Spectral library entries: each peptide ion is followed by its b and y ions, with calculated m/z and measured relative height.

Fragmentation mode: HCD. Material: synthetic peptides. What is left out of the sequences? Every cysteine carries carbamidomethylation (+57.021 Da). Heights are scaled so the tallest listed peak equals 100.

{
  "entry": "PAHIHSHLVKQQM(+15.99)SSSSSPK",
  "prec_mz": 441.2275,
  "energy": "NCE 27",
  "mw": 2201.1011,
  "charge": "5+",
  "productMz": [679.326, 655.324, 605.790, 595.634, 592.294, 566.623, 537.612, 508.602, 505.262, 496.775, 447.241, 418.230, 390.699, 331.519, 331.198, 306.156, 244.166, 169.097, 147.113],
  "h": [28, 18, 25, 31, 37, 17, 33, 22, 100, 12, 41, 93, 46, 14, 59, 19, 95, 12, 21],
  "ann": ["y7", "y12^2", "y11^2", "b16^3", "y6", "b15^3", "b14^3", "b13^3", "y5", "b9^2", "b8^2", "y4", "b7^2", "b9^3", "y3", "b3", "y2", "b2", "y1"]
}

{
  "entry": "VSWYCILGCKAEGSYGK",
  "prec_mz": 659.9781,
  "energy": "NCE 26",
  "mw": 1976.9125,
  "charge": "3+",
  "productMz": [1442.677, 1282.646, 1169.562, 1056.478, 999.456, 939.929, 896.413, 887.900, 839.426, 803.374, 721.842, 711.331, 641.827, 640.294, 585.285, 536.250, 528.743, 511.251, 500.232, 454.230, 420.217, 373.187, 367.198, 204.134, 187.108, 147.113],
  "h": [2, 4, 8, 17, 3, 82, 74, 5, 4, 100, 71, 8, 16, 5, 17, 2, 19, 10, 2, 2, 3, 5, 4, 8, 25, 9],
  "ann": ["y13", "y12", "y11", "y10", "y9", "y16^2", "y15^2", "b15^2", "y8", "y14^2", "y13^2", "y7", "y12^2", "y6", "y11^2", "b4", "y10^2", "y5", "y9^2", "y4", "y8^2", "b3", "y3", "y2", "b2", "y1"]
}

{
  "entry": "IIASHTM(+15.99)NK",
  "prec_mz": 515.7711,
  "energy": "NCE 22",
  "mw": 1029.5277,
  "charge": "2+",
  "productMz": [804.367, 733.330, 646.298, 522.303, 509.239, 459.229, 402.687, 367.169, 323.652, 298.213, 261.156, 227.175, 147.113],
  "h": [100, 20, 8, 3, 11, 28, 53, 3, 2, 9, 3, 45, 5],
  "ann": ["y7", "y6", "y5", "b5", "y4", "y8^2", "y7^2", "y6^2", "y5^2", "b3", "y2", "b2", "y1"]
}

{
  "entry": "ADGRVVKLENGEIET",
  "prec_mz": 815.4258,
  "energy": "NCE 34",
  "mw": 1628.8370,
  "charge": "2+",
  "productMz": [1268.659, 1139.617, 1082.595, 968.552, 839.510, 755.897, 726.426, 691.375, 634.833, 598.331, 541.801, 499.262, 484.780, 400.194, 244.093, 187.071, 120.066],
  "h": [33, 13, 23, 27, 28, 26, 42, 21, 50, 100, 21, 20, 17, 24, 9, 13, 11],
  "ann": ["b12", "b11", "b10", "b9", "b8", "b14^2", "b7", "b13^2", "b12^2", "b6", "b10^2", "b5", "b9^2", "b4", "b3", "b2", "y1"]
}

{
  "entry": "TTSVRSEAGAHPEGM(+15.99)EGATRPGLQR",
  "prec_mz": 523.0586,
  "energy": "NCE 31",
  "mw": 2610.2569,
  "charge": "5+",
  "productMz": [960.474, 764.346, 757.873, 709.346, 690.829, 689.661, 644.825, 617.636, 616.314, 593.957, 570.336, 551.271, 549.270, 542.797, 505.584, 478.275, 449.764, 414.246, 203.103],
  "h": [5, 2, 58, 11, 2, 2, 23, 13, 5, 8, 12, 11, 13, 12, 100, 33, 6, 4, 42],
  "ann": ["b10", "b15^2", "y14^2", "y13^2", "b14^2", "y20^3", "y12^2", "y18^3", "y11^2", "y17^3", "y5", "y15^3", "b11^2", "y10^2", "y14^3", "y9^2", "y8^2", "y7^2", "b2"]
}

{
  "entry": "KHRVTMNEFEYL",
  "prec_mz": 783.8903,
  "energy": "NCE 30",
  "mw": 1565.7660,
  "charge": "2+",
  "productMz": [1272.615, 1143.573, 996.504, 867.462, 753.419, 719.843, 718.343, 636.811, 622.378, 572.290, 521.331, 498.756, 434.235, 422.262, 295.165, 266.161, 132.102],
  "h": [26, 11, 20, 8, 6, 6, 58, 100, 3, 41, 5, 30, 4, 4, 41, 4, 9],
  "ann": ["b10", "b9", "b8", "b7", "b6", "y11^2", "b11^2", "b10^2", "b5", "b9^2", "b4", "b8^2", "b7^2", "b3", "y2", "b2", "y1"]
}

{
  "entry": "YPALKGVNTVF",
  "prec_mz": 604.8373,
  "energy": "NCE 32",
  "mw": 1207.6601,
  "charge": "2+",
  "productMz": [1045.604, 1043.588, 948.551, 944.520, 877.514, 843.472, 764.430, 729.429, 630.361, 573.340, 523.306, 522.298, 472.764, 445.245, 422.240, 382.719, 332.160, 287.173, 265.155, 261.123, 166.086],
  "h": [13, 16, 21, 100, 8, 29, 20, 24, 9, 17, 4, 5, 24, 21, 7, 32, 25, 1, 30, 44, 74],
  "ann": ["y10", "b10", "y9", "b9", "y8", "b8", "y7", "b7", "b6", "b5", "y10^2", "b10^2", "b9^2", "b4", "b8^2", "y7^2", "b3", "b5^2", "y2", "b2", "y1"]
}

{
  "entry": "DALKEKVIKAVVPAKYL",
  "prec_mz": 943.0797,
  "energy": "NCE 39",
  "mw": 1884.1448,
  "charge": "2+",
  "productMz": [1391.862, 1096.672, 897.540, 784.456, 685.388, 591.350, 557.293, 428.250, 423.260, 300.155, 295.165, 187.071, 132.102],
  "h": [17, 31, 41, 58, 27, 66, 100, 44, 54, 36, 48, 83, 20],
  "ann": ["b13", "b10", "b8", "b7", "b6", "y5", "b5", "b4", "y3", "b3", "y2", "b2", "y1"]
}

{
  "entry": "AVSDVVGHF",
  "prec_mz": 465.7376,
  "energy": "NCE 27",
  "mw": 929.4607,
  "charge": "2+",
  "productMz": [859.431, 765.389, 760.362, 673.330, 571.309, 558.303, 472.240, 459.235, 430.219, 383.198, 380.685, 373.172, 360.167, 303.145, 279.655, 258.145, 171.113, 166.086],
  "h": [1, 1, 100, 12, 1, 12, 2, 17, 2, 1, 1, 4, 18, 13, 1, 3, 33, 1],
  "ann": ["y8", "b8", "y7", "y6", "b6", "y5", "b5", "y4", "y8^2", "b8^2", "y7^2", "b4", "y3", "y2", "y5^2", "b3", "b2", "y1"]
}

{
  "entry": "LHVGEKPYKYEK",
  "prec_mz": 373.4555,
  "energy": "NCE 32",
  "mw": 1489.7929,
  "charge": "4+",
  "productMz": [955.525, 827.430, 730.377, 620.832, 571.298, 567.314, 542.787, 536.283, 478.266, 462.751, 459.910, 439.219, 414.224, 414.219, 407.240, 381.219, 365.692, 350.219, 276.481, 276.155, 251.150, 220.113, 147.113],
  "h": [2, 44, 38, 5, 20, 31, 2, 10, 10, 3, 13, 54, 52, 52, 10, 3, 10, 26, 15, 28, 100, 4, 39],
  "ann": ["y7", "y6", "y5", "y10^2", "y9^2", "y4", "y8^2", "b5", "y7^2", "b8^2", "y11^3", "y3", "y10^3", "y6^2", "b4", "b7^2", "y5^2", "b3", "y6^3", "y2", "b2", "y3^2", "y1"]
}

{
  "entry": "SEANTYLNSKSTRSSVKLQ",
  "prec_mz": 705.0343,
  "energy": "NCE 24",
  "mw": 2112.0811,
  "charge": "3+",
  "productMz": [1334.739, 1013.532, 1005.569, 984.013, 949.010, 927.471, 913.492, 863.424, 856.471, 805.947, 779.357, 724.415, 667.873, 666.273, 661.388, 610.852, 574.356, 567.336, 503.288, 503.210, 459.772, 409.248, 402.162, 388.255, 288.119, 260.160, 217.082, 147.076],
  "h": [1, 2, 3, 20, 81, 25, 51, 5, 59, 79, 2, 65, 39, 5, 2, 12, 1, 5, 12, 16, 3, 1, 14, 6, 29, 15, 100, 26],
  "ann": ["y12", "y18^2", "y9", "b18^2", "y17^2", "b17^2", "y16^2", "b16^2", "y15^2", "y14^2", "b7", "y13^2", "y12^2", "b6", "y6", "y11^2", "y5", "y10^2", "y9^2", "b5", "y8^2", "y7^2", "b4", "y3", "b3", "y2", "b2", "y1"]
}

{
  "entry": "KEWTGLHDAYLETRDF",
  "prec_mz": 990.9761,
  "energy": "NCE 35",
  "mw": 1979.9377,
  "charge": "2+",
  "productMz": [1537.728, 1436.680, 1379.659, 1266.575, 1201.564, 1129.516, 1038.500, 1014.489, 967.463, 943.452, 926.929, 908.437, 862.407, 852.436, 780.389, 769.368, 718.844, 715.377, 667.305, 633.791, 602.293, 545.272, 538.262, 519.754, 444.224, 437.214, 258.145, 166.086],
  "h": [13, 25, 12, 64, 7, 78, 10, 100, 17, 29, 13, 15, 26, 12, 27, 24, 5, 16, 20, 28, 6, 10, 71, 6, 17, 12, 13, 4],
  "ann": ["y13", "y12", "y11", "y10", "b10", "y9", "b9", "y8", "b8", "y7", "y15^2", "b15^2", "y14^2", "b7", "y6", "y13^2", "y12^2", "b6", "y5", "y10^2", "b5", "b4", "y4", "b9^2", "b3", "y3", "b2", "y1"]
}

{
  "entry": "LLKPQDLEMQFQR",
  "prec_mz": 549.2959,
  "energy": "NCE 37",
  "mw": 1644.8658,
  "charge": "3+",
  "productMz": [1291.610, 1194.557, 1066.499, 951.472, 937.535, 838.388, 808.493, 710.356, 709.345, 695.409, 646.309, 578.305, 450.246, 348.208, 303.178, 227.175, 175.119],
  "h": [14, 9, 20, 14, 7, 63, 4, 40, 100, 34, 12, 80, 67, 14, 21, 17, 57],
  "ann": ["y10", "y9", "y8", "y7", "b8", "y6", "b7", "y11^2", "y5", "b6", "y10^2", "y4", "y3", "b6^2", "y2", "b2", "y1"]
}